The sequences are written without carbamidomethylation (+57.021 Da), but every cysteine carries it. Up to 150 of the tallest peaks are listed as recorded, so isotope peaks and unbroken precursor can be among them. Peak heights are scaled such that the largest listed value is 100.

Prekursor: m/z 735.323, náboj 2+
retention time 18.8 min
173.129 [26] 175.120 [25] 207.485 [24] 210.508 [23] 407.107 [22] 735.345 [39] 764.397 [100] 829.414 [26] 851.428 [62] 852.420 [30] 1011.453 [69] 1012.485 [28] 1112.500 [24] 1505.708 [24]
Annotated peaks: 175.120 y1, 764.397 y6, 851.428 y7, 1011.453 y8, 1112.500 y9
Top candidate: ENNTCSPSIYER, 0.90
Mods: only the fixed ones
Chemical formula: C59H92N18O24S
Monoisotopic mass: 1468.6253 Da
Intensity explained: 54%
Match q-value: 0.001
Order taken from the database: E1-N3, P7-E11

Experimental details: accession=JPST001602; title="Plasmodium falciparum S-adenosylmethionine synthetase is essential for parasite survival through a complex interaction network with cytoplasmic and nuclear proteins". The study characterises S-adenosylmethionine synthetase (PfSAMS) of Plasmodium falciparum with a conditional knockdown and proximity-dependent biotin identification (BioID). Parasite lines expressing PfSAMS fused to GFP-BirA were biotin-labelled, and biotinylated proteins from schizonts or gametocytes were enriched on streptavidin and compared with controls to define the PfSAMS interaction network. Recorded for this sample: organism: Plasmodium falciparum; strain: NF54; extract: streptavidin pull-down of biotinylated proteins; method: nanoLC-MS/MS Orbitrap Exploris 480 DDA positive mode. Enzyme: trypsin. These are HCD spectra.